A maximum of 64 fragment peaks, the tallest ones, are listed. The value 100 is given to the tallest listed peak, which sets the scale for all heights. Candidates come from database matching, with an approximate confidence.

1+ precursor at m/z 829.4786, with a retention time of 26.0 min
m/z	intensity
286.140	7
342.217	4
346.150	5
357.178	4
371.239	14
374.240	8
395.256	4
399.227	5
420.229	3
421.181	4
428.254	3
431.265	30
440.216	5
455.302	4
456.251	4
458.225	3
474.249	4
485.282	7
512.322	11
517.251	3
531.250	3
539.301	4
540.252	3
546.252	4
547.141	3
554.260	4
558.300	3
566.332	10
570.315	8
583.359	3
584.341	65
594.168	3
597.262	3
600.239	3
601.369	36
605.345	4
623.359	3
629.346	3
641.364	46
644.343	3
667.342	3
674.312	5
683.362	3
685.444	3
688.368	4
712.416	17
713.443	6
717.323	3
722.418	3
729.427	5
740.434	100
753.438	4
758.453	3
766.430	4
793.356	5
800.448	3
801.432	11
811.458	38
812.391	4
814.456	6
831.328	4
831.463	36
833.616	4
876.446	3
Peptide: VEGLGKGVA 0.99
Modified residues: none
Theoretical neutral mass: 828.4705 Da
Mass error: +1.0 ppm
Protein's organism: Homo sapiens
Residues whose order the peaks leave open: V1-E2
Assignments: 286.140 = b3; 342.217 = internal GKGV; 357.178 = internal EGLG; 374.240 = y4; 399.227 = b4; 428.254 = a5; 431.265 = y5; 456.251 = b5; 566.332 = b6-H2O; 584.341 = b6; 601.369 = y7; 623.359 = b7-H2O; 641.364 = b7; 722.418 = b8-H2O; 740.434 = b8; 811.458 = precursor-H2O

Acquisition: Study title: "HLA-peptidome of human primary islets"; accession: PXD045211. Organism of origin: Homo sapiens. Sample conditions: material: pancreatic islets; clinical group: non-diabetic donor; treatment: none (untreated); extract: HLA class I-bound peptides (W6/32 immunoprecipitation). No protease was added before measurement. Instrument | timsTOF SCP.